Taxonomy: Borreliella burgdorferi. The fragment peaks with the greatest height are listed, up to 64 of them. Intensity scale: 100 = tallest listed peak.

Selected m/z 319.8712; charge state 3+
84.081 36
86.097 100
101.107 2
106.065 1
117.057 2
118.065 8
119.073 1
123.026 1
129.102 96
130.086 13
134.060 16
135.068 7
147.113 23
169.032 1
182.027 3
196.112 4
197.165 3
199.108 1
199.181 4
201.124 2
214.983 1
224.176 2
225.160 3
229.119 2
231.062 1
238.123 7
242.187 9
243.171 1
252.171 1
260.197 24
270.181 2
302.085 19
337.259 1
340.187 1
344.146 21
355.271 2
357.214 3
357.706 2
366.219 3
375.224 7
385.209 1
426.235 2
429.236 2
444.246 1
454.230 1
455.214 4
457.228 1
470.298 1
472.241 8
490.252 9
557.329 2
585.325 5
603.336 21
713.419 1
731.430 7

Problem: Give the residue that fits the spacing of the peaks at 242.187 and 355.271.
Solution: Subtraction gives 113.084, which matches the residue mass of leucine or isoleucine (L/I) (113.084).

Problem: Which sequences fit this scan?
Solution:
1) KLLIN[Deamidated]DIK | confident

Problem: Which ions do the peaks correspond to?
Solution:
y1	147.11
y2	260.20
y3	375.22
y4	490.25
y5	603.34
b2	242.19
b3	355.27
y1-H2O	129.10
y1-NH3	130.09
y2-NH3	243.17
y3-H2O	357.21
y4-H2O	472.24
y5-H2O	585.33
b2-H2O	224.18
b2-NH3	225.16
b3-H2O	337.26
a1	101.11
int IN[Deamidated]-CO	201.12
int IN[Deamidated]	229.12
int N[Deamidated]D	231.06
int IN[Deamidated]D	344.15
int LIN[Deamidated]D	457.23
imm(K-NH3)	84.08
imm(L/I)	86.10

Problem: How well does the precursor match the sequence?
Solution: +1.2 ppm, based on a calculated m/z of 319.8708.